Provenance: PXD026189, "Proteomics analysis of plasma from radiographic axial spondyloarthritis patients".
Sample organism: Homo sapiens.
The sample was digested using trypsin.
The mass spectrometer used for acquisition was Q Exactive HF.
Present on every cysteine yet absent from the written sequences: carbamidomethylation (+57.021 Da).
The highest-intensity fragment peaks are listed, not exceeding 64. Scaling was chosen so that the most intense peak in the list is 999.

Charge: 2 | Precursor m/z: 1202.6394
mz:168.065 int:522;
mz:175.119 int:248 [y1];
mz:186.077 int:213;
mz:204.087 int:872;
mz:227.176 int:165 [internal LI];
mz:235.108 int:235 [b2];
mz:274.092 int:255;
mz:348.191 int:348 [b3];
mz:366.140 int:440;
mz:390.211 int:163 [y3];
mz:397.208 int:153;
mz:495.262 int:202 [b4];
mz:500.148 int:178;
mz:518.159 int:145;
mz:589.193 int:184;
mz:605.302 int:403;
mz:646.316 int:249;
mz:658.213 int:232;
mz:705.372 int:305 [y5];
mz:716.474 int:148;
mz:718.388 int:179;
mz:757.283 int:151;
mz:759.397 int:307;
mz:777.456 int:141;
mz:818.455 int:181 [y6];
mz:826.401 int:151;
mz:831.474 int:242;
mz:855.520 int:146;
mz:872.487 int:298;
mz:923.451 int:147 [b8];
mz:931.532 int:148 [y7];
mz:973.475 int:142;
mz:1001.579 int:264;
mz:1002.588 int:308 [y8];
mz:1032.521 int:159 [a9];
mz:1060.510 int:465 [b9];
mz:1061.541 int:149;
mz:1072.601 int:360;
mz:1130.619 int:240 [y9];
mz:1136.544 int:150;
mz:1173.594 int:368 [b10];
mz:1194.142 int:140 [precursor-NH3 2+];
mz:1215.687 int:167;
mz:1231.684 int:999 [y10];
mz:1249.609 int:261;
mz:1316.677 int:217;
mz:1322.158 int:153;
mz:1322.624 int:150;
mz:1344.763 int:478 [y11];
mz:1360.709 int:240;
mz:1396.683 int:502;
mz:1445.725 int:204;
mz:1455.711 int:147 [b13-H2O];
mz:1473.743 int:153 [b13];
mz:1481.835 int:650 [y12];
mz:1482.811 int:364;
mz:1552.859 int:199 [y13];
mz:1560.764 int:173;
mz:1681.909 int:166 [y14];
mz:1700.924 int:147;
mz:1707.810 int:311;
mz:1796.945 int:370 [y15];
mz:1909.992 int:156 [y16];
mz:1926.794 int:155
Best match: AYIFIDEAHITQALIW[Oxidation]LSQR
Chance of being right: 0.75
Lower-ranked matches: something unlisted (confidence 0.25)